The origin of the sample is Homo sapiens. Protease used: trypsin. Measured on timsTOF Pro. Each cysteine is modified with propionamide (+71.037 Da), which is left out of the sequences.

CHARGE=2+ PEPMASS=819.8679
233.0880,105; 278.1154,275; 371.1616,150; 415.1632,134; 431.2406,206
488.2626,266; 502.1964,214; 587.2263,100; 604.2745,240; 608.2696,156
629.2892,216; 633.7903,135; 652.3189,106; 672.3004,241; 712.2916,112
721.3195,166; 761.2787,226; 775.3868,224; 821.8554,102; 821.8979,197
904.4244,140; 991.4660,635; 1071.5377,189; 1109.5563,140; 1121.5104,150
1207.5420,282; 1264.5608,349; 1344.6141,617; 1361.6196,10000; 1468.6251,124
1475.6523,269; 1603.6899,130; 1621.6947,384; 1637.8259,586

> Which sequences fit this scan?
YNPGSESECIGHFK [confident, 99%]

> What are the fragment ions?
278.1154 is b2+; 415.1632 is b4-NH3+; 431.2406 is y3+; 488.2626 is y4+; 502.1964 is b5-NH3+; 604.2745 is y10++; 672.3004 is y12-H2O++; 775.3868 is y6+; 904.4244 is y7+; 991.4660 is y8+; 1207.5420 is y10+; 1264.5608 is y11+; 1361.6196 is y12+; 1475.6523 is y13+

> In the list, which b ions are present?
b2.